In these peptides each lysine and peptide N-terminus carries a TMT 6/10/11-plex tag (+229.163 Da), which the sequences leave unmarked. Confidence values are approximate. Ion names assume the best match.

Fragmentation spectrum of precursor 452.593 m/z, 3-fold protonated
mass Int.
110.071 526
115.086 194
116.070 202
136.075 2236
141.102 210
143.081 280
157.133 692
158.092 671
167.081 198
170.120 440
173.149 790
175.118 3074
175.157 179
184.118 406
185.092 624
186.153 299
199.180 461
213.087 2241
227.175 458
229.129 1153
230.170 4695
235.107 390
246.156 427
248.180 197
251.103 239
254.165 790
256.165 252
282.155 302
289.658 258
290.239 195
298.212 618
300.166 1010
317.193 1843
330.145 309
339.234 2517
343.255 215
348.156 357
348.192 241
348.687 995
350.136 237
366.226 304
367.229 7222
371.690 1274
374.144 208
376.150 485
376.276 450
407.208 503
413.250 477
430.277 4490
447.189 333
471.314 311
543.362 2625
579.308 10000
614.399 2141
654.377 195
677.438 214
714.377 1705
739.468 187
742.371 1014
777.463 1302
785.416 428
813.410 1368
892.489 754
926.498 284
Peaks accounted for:
y1: 175.118
y2: 246.156
y3: 317.193
y4: 430.277
y5: 543.362
y6: 614.399
y7: 777.463
y8: 892.489
b1: 367.229
b1 2+: 184.118
b3: 579.308
b4: 742.371
b4 2+: 371.690
b5: 813.410
b5 2+: 407.208
b6: 926.498
y1-NH3: 158.092
y2-NH3: 229.129
y3-NH3: 300.166
y4-NH3: 413.250
a1: 339.234
a4: 714.377
a5: 785.416
internal AA-CO: 115.086
internal AA: 143.081
internal PD-CO: 185.092
internal IL-CO: 199.180
internal PD: 213.087
internal IL: 227.175
internal YA: 235.107
internal LAA: 256.165
internal AIL: 298.212
internal YAI: 348.192
internal DYA: 350.136
internal PDY: 376.150
internal PDYA: 447.189
Imm-H: 110.071
Imm-Y: 136.075
tag ion: 230.170
ID: HPDYAILAAR (99%)
Mods: only the fixed ones
Elemental formula: C59[13C]4H99N16[15N]O16
Share of listed intensity explained: 87%
Bond coverage: 9 of 9
Protein match: Ribonucleoside-diphosphate reductase (RRM1, A0A8C0RNZ0)
Organism: Canis lupus
Measured neutral mass: 1354.757 Da
Stretches of unproven order: none

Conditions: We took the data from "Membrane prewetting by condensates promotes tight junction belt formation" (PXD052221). The sample was taken from Canis lupus familiaris. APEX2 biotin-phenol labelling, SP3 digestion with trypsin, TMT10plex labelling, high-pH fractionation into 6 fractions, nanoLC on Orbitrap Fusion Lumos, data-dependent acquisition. Conditions of this sample: strain: MDCK-II. Protease: trypsin. The data come from Orbitrap Fusion Lumos.